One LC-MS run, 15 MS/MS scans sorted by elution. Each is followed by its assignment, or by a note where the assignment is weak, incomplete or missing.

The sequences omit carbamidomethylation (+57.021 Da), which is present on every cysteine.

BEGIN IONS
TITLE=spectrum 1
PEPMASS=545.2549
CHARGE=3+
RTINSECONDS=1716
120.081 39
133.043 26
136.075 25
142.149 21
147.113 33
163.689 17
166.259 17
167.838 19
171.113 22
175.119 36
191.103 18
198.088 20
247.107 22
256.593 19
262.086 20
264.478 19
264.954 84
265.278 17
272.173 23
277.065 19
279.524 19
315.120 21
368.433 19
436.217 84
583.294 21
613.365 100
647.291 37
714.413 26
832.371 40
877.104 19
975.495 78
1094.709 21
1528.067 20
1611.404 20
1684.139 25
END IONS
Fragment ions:
m/z 175.119: y1 +R
m/z 272.173: y2 +P
m/z 647.291: y6
m/z 832.371: y8 +GQ
m/z 583.294: y6-CH4SO
m/z 120.081: immonium F
Proposed sequence: GQQNNFLGQGM[Oxidation]GNPR
Posterior probability: 90%
Error: +0.1 ppm; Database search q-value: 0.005

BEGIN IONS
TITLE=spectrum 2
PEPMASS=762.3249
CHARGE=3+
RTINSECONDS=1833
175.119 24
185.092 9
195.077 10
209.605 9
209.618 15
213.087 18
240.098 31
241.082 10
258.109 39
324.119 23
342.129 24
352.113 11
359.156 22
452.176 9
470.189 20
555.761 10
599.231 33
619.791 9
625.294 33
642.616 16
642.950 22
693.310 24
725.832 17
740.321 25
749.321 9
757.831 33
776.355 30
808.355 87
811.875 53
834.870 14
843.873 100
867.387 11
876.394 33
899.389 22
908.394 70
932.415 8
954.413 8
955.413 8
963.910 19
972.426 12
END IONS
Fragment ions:
m/z 175.119: y1 +R
m/z 625.294: y5
m/z 740.321: y6 +D
m/z 954.413: y8 +DV
m/z 555.761: y9++ +R
m/z 619.791: y10++ +Q
m/z 693.310: y11++ +M[Oxidation]
m/z 757.831: y12++ +E
m/z 808.355: y13++ +T
m/z 843.873: y14++ +A
m/z 908.394: y15++ +E
m/z 972.426: y16++ +Q
m/z 213.087: b2 +[Gln->pyro-Glu]-QT
m/z 342.129: b3 +E
m/z 470.189: b4 +Q
m/z 599.231: b5 +E
m/z 725.832: y12-CH4SO++
m/z 749.321: y12-NH3++
m/z 776.355: y13-CH4SO++
m/z 811.875: y14-CH4SO++
m/z 834.870: y14-H2O++
m/z 876.394: y15-CH4SO++
m/z 899.389: y15-H2O++
m/z 963.910: y16-NH3++
m/z 195.077: b2-H2O
m/z 324.119: b3-H2O
m/z 452.176: b4-H2O
m/z 185.092: a2
m/z 240.098: int. EQ-H2O
m/z 258.109: int. EQ
m/z 359.156: int. TEQ
m/z 955.413: y8 iso1
Proposed sequence: [Gln->pyro-Glu]-QTEQEATEM[Oxidation]QRDVDTYADR
Posterior probability: 99%
Error: -0.9 ppm; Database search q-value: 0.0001

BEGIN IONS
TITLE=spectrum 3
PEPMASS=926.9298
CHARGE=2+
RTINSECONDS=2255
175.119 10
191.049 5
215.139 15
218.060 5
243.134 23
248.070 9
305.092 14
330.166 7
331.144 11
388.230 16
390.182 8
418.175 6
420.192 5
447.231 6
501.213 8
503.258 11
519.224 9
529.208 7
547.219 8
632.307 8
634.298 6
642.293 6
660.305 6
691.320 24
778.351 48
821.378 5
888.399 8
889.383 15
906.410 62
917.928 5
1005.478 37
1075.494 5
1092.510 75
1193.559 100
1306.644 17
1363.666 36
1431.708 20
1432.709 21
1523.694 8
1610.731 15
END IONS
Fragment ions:
m/z 175.119: y1 +R
m/z 388.230: y3 +NV
m/z 503.258: y4 +D
m/z 634.298: y5 +M
m/z 691.320: y6 +G
m/z 778.351: y7 +S
m/z 906.410: y8 +Q
m/z 1005.478: y9 +V
m/z 1092.510: y10 +S
m/z 1193.559: y11 +T
m/z 1306.644: y12 +L
m/z 1363.666: y13 +G
m/z 1523.694: y14 +C
m/z 1610.731: y15 +S
m/z 243.134: b2 +LE
m/z 330.166: b3 +S
m/z 547.219: b5 +CG
m/z 660.305: b6 +L
m/z 888.399: y8-H2O
m/z 889.383: y8-NH3
m/z 529.208: b5-H2O
m/z 642.293: b6-H2O
m/z 215.139: a2
m/z 519.224: a5
m/z 632.307: a6
m/z 917.928: precursor-H2O++
m/z 218.060: int. CG
m/z 248.070: int. SC
m/z 305.092: int. SCG
m/z 331.144: int. CGL
m/z 418.175: int. SCGL
Proposed sequence: LESCGLTSVQSGMDNVR
Posterior probability: 99%
Error: -0.2 ppm; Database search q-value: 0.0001

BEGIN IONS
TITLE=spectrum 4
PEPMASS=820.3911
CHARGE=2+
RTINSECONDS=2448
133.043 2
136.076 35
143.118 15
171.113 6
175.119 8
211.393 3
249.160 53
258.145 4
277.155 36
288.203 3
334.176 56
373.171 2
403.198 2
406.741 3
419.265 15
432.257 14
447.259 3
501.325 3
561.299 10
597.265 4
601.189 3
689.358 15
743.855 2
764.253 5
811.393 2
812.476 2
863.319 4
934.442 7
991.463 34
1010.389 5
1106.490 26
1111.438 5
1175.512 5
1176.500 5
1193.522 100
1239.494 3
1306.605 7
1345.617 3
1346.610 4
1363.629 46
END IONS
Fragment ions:
m/z 175.119: y1 +R
m/z 288.203: y2 +L
m/z 432.257: y4 +GS
m/z 561.299: y5 +E
m/z 689.358: y6 +Q
m/z 934.442: y8 +NM
m/z 991.463: y9 +G
m/z 1106.490: y10 +D
m/z 1193.522: y11 +S
m/z 597.265: y11++
m/z 1306.605: y12 +I
m/z 1363.629: y13 +G
m/z 277.155: b2 +YL
m/z 334.176: b3 +G
m/z 447.259: b4 +I
m/z 1175.512: y11-H2O
m/z 1176.500: y11-NH3
m/z 1345.617: y13-H2O
m/z 1346.610: y13-NH3
m/z 249.160: a2
m/z 419.265: a4
m/z 811.393: precursor-H2O++
m/z 143.118: int. LG-CO
m/z 171.113: int. LG
m/z 258.145: int. GIS
m/z 373.171: int. GISD
m/z 136.076: immonium Y
Proposed sequence: YLGISDGNMQEGSLR
Posterior probability: 99%
Error: +0.3 ppm; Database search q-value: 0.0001

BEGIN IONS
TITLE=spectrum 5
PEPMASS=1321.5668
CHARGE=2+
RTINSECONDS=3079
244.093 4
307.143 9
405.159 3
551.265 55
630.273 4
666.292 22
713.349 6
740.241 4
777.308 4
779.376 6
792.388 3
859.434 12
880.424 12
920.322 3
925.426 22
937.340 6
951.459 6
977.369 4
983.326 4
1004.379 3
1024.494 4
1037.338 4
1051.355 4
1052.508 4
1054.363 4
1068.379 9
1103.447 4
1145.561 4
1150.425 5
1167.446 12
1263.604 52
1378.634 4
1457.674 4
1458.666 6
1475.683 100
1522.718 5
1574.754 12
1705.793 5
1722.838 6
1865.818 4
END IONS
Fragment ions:
m/z 307.143: y2 +CK
m/z 551.265: y4 +PF
m/z 666.292: y5 +D
m/z 779.376: y6 +I
m/z 880.424: y7 +T
m/z 951.459: y8 +A
m/z 1052.508: y9 +T
m/z 1263.604: y11 +PN
m/z 1378.634: y12 +D
m/z 1475.683: y13 +P
m/z 1574.754: y14 +V
m/z 1705.793: y15 +M
m/z 1865.818: y16 +C
m/z 630.273: b6
m/z 777.308: b7 +M[Oxidation]
m/z 937.340: b8 +C
m/z 1068.379: b9 +M
m/z 1167.446: b10 +V
m/z 1457.674: y13-H2O
m/z 1458.666: y13-NH3
m/z 1004.379: b9-CH4SO
m/z 1051.355: b9-NH3
m/z 1103.447: b10-CH4SO
m/z 1150.425: b10-NH3
m/z 244.093: int. NE
m/z 405.159: int. PFC
Proposed sequence: AINESDM[Oxidation]CMVPDPNTATIDPFCK
Posterior probability: 99%
Error: +0.8 ppm; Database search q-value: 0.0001

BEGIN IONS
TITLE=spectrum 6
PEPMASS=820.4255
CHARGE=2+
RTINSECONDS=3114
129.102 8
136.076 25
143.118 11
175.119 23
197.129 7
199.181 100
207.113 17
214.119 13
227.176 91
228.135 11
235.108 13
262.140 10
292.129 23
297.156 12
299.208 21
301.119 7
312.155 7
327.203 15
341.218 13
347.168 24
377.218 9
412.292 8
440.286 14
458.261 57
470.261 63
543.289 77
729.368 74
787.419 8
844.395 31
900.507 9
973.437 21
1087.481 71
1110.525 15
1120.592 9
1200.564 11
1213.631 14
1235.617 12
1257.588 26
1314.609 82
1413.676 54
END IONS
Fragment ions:
m/z 175.119: y1 +R
m/z 347.168: y3 +GD
m/z 543.289: y5 +PV
m/z 729.368: y6 +W
m/z 844.395: y7 +D
m/z 973.437: y8 +E
m/z 1087.481: y9 +N
m/z 1200.564: y10 +I
m/z 1257.588: y11 +G
m/z 1314.609: y12 +G
m/z 1413.676: y13 +V
m/z 227.176: b2 +LI
m/z 440.286: b5 +VGG
m/z 199.181: a2
m/z 412.292: a5
m/z 197.129: int. PV
m/z 214.119: int. VGG
m/z 228.135: int. IN
m/z 327.203: int. IVGG
Proposed sequence: LIVGGINEDWPVGDR
Posterior probability: 99%
Error: -0.1 ppm; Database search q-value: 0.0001

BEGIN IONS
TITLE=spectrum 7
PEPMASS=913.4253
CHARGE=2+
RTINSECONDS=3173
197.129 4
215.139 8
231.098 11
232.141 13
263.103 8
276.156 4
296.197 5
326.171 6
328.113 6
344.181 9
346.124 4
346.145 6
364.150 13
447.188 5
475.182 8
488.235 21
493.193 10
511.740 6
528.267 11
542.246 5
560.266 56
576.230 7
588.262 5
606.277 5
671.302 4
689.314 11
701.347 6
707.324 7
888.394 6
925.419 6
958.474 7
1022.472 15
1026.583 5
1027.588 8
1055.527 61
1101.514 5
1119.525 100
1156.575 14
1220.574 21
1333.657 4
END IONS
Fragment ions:
m/z 232.141: y2 +GR
m/z 925.419: y8
m/z 1022.472: y9 +P
m/z 511.740: y9++
m/z 1119.525: y10 +P
m/z 560.266: y10++
m/z 1220.574: y11 +T
m/z 1333.657: y12 +L
m/z 263.103: b2 +FD
m/z 364.150: b3 +T
m/z 493.193: b4 +E
m/z 606.277: b5 +L
m/z 707.324: b6 +T
m/z 958.474: y9-CH4SO
m/z 1055.527: y10-CH4SO
m/z 1101.514: y10-H2O
m/z 528.267: y10-CH4SO++
m/z 1156.575: y11-CH4SO
m/z 475.182: b4-H2O
m/z 588.262: b5-H2O
m/z 689.314: b6-H2O
m/z 197.129: int. LT-H2O
m/z 215.139: int. LT
m/z 231.098: int. TE
m/z 326.171: int. TEL-H2O
m/z 328.113: int. DTE-H2O
m/z 344.181: int. TEL
m/z 346.124: int. DTE
Proposed sequence: FDTELTPPGFNLM[Oxidation]DGR
Posterior probability: 99%
Error: +0.4 ppm; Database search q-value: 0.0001

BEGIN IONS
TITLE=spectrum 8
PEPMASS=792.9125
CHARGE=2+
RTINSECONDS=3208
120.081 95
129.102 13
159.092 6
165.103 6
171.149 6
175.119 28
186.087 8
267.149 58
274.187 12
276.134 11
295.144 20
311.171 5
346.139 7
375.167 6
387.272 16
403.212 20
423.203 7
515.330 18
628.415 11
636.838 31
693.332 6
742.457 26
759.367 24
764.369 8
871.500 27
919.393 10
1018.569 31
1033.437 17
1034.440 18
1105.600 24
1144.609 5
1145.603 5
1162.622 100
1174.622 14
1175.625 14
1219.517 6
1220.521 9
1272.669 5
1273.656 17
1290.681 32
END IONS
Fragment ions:
m/z 175.119: y1 +R
m/z 274.187: y2 +V
m/z 387.272: y3 +L
m/z 515.330: y4 +Q
m/z 628.415: y5 +L
m/z 742.457: y6 +N
m/z 871.500: y7 +E
m/z 1018.569: y8 +F
m/z 1105.600: y9 +S
m/z 1162.622: y10 +G
m/z 1290.681: y11 +Q
m/z 295.144: b2 +FF
m/z 423.203: b3 +Q
m/z 1144.609: y10-H2O
m/z 1145.603: y10-NH3
m/z 1272.669: y11-H2O
m/z 1273.656: y11-NH3
m/z 636.838: y11-H2O++
m/z 267.149: a2
m/z 186.087: int. QG
m/z 276.134: int. FQ
m/z 120.081: immonium F
Proposed sequence: FFQGSFENLQLVR
Posterior probability: 99%
Error: +0.5 ppm; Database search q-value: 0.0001

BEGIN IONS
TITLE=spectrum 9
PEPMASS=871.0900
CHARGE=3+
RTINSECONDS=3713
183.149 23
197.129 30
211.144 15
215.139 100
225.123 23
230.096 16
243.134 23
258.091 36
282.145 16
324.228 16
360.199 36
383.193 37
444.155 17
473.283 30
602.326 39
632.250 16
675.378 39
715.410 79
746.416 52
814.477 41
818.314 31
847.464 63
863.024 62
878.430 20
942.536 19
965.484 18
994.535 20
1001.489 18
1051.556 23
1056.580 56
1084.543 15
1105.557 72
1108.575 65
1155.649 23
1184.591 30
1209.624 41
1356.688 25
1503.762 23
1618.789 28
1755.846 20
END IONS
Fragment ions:
m/z 360.199: y4
m/z 473.283: y5 +L
m/z 602.326: y6 +E
m/z 715.410: y7 +L
m/z 814.477: y8 +V
m/z 942.536: y9 +Q
m/z 1056.580: y10 +N
m/z 1155.649: y11 +V
m/z 444.155: b4
m/z 818.314: b7 +PNY
m/z 632.250: int. PCPNY
Proposed sequence: ADPCPNYGPLNQEVNQVLELGAGR
Posterior probability: 90%
Error: -0.6 ppm; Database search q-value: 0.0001
Likely interfering peptide: EIGTPIIMHDFFTGGFTANTTLAR (3+, m/z 870.77): b2 243.134, y6 675.378, y7 746.416, y8 847.464, y9 994.535, y10 1051.556, y11 1108.575, y12 1209.624, y13 1356.688, y14 1503.762, y15 1618.789, y16 1755.846

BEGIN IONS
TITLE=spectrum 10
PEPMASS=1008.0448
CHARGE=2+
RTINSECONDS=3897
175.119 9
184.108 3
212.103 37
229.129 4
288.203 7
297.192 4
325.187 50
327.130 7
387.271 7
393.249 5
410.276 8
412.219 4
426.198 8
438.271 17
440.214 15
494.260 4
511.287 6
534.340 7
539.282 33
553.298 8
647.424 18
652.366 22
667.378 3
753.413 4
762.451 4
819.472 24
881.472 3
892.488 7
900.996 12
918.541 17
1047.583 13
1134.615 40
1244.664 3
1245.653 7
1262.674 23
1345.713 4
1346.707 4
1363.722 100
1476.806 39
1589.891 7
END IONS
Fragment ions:
m/z 175.119: y1 +R
m/z 288.203: y2 +I
m/z 387.271: y3 +V
m/z 534.340: y4 +F
m/z 647.424: y5 +L
m/z 762.451: y6 +D
m/z 819.472: y7 +G
m/z 918.541: y8 +V
m/z 1047.583: y9 +E
m/z 1134.615: y10 +S
m/z 1262.674: y11 +Q
m/z 1363.722: y12 +T
m/z 1476.806: y13 +I
m/z 1589.891: y14 +L
m/z 900.996: y16++ +PN
m/z 426.198: b4
m/z 539.282: b5 +L
m/z 652.366: b6 +I
m/z 753.413: b7 +T
m/z 881.472: b8 +Q
m/z 1244.664: y11-H2O
m/z 1245.653: y11-NH3
m/z 1345.713: y12-H2O
m/z 1346.707: y12-NH3
m/z 892.488: y16-NH3++
m/z 511.287: a5
m/z 184.108: int. PN-CO
m/z 212.103: int. PN
m/z 325.187: int. PNL
m/z 327.130: int. DPN
m/z 438.271: int. PNLI
m/z 440.214: int. DPNL
m/z 667.378: int. PNLITQ
Proposed sequence: VDPNLITQSEVGDLFVIR
Posterior probability: 99%
Error: +0.8 ppm; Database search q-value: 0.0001

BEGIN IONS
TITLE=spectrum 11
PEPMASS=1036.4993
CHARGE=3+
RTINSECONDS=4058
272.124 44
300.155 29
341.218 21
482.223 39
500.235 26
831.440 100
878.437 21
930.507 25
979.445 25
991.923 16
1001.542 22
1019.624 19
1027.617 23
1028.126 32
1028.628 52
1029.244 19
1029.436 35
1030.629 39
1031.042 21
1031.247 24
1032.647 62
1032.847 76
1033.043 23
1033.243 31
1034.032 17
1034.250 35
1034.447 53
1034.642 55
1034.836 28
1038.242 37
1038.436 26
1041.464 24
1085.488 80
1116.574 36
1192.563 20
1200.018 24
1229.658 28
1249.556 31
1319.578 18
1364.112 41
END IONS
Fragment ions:
m/z 831.440: y7
m/z 930.507: y8 +V
m/z 1001.542: y9 +A
m/z 1116.574: y10 +D
m/z 1229.658: y11 +I
m/z 1319.578: b13
Proposed sequence: GTSFGAPCAQENVLAEM[Oxidation]VIDAVPSIEMVR
Posterior probability: 60%

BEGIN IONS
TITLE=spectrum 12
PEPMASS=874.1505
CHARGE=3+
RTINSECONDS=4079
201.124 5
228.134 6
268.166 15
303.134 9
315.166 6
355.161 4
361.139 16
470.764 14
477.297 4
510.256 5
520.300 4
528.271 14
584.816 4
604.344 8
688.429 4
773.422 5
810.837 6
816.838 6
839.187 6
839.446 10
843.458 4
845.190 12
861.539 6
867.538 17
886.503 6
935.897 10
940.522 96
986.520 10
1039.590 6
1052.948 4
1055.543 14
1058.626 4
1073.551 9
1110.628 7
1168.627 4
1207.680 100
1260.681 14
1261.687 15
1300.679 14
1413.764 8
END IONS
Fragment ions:
m/z 940.522: y9
m/z 470.764: y9++
m/z 1039.590: y10 +V
m/z 520.300: y10++
m/z 1110.628: y11 +A
m/z 1207.680: y12 +P
m/z 604.344: y12++
m/z 528.271: b5
m/z 839.446: b8 +PTL
m/z 986.520: b9 +F
m/z 1073.551: b10 +S
m/z 1300.679: b12 +IN
m/z 1413.764: b13 +I
m/z 510.256: b5-H2O
m/z 1055.543: b10-H2O
m/z 1168.627: b11-H2O
m/z 201.124: int. SI
m/z 228.134: int. IN
m/z 268.166: int. PAV
m/z 315.166: int. SIN
Proposed sequence: SPLTEPTLFSINIPAVPAEQIAGVR
Posterior probability: 90%
Error: +0.9 ppm; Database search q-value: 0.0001

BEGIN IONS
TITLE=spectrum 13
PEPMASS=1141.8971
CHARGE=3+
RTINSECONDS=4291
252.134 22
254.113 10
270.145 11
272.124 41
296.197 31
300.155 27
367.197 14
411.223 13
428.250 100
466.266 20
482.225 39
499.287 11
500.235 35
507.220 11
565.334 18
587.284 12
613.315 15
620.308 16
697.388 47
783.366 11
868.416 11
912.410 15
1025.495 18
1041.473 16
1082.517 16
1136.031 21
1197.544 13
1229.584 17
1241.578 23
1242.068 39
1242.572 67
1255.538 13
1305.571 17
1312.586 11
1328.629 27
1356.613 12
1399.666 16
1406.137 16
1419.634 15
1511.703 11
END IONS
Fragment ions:
m/z 428.250: y4
m/z 499.287: y5 +A
m/z 697.388: y7 +PT
m/z 507.220: b4
m/z 620.308: b5 +L
m/z 783.366: b6 +Y
m/z 912.410: b7 +E
m/z 1025.495: b8 +L
m/z 1082.517: b9 +G
m/z 1229.584: b10 +F
m/z 411.223: y4-NH3
m/z 252.134: int. APT-H2O
m/z 270.145: int. APT
m/z 296.197: int. PVV
m/z 300.155: int. ELG
m/z 367.197: int. PTAP
m/z 466.266: int. PTAPV
m/z 565.334: int. PTAPVV
Proposed sequence: SYQQLYELGFVASPFEGPTPTGTNAAPTAPVVN
Posterior probability: 90%
Error: +0.7 ppm; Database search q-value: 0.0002

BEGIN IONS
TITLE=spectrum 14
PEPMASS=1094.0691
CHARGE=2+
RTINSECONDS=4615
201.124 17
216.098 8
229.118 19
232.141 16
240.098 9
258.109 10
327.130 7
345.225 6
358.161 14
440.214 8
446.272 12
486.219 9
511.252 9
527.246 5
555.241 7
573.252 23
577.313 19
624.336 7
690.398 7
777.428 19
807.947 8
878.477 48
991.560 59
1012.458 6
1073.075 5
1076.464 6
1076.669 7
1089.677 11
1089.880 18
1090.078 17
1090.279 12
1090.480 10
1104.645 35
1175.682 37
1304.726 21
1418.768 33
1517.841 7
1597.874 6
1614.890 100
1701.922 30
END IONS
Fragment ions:
m/z 232.141: y2 +GR
m/z 345.225: y3 +L
m/z 446.272: y4 +T
m/z 577.313: y5 +M
m/z 690.398: y6 +I
m/z 777.428: y7 +S
m/z 878.477: y8 +T
m/z 991.560: y9 +I
m/z 1104.645: y10 +I
m/z 1175.682: y11 +A
m/z 1304.726: y12 +E
m/z 1418.768: y13 +N
m/z 1517.841: y14 +V
m/z 1614.890: y15 +P
m/z 807.947: y15++
m/z 1701.922: y16 +S
m/z 229.118: b2 +DL
m/z 358.161: b3 +E
m/z 486.219: b4 +Q
m/z 573.252: b5 +S
m/z 1012.458: b9
m/z 1597.874: y15-NH3
m/z 555.241: b5-H2O
m/z 201.124: a2
m/z 216.098: int. QS
m/z 240.098: int. EQ-H2O
m/z 258.109: int. EQ
m/z 440.214: int. PVNE
m/z 511.252: int. PVNEA
m/z 624.336: int. PVNEAI
Proposed sequence: DLEQSPVNEAIITSIMTLGR
Posterior probability: 99%
Error: -0.7 ppm; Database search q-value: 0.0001

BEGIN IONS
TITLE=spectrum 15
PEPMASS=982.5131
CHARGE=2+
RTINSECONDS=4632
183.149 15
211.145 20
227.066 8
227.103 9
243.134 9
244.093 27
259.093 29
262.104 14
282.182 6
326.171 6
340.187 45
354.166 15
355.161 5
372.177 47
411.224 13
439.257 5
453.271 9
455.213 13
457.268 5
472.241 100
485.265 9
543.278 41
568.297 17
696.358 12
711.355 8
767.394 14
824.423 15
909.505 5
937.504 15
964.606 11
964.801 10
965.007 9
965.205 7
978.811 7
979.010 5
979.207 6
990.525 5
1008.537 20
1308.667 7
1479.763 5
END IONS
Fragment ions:
m/z 262.104: y2 +EN
m/z 472.241: y4 +PL
m/z 543.278: y5 +A
m/z 1479.763: y14
m/z 259.093: b2 +EE
m/z 372.177: b3 +L
m/z 485.265: b4 +I
m/z 711.355: b6 +PE
m/z 1308.667: b12
m/z 244.093: y2-H2O
m/z 455.213: y4-NH3
m/z 696.358: y7-NH3
m/z 767.394: y8-NH3
m/z 354.166: b3-H2O
m/z 457.268: a4
m/z 183.149: int. IP-CO
m/z 211.145: int. IP
m/z 227.103: int. PE
m/z 243.134: int. EL
m/z 282.182: int. IAP
m/z 340.187: int. IPE
m/z 411.224: int. APLE
m/z 453.271: int. ELIP
m/z 568.297: int. PEILD
Proposed sequence: EELIPEILDQAGIAPLEN
Posterior probability: 90%
Error: -1.7 ppm; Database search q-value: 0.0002

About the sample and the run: The analysed material came from Synechocystis sp. PCC 6803 substr. GT-I. Recorded for this sample: strain: PCC 6803 substrain GT-I; material: cells; medium: BG-11; setting: turbidostat photobioreactor, artificial day-night light regime, 7% CO2. Cleavage enzyme: trypsin. Data were collected with HCD fragmentation on Q Exactive HF.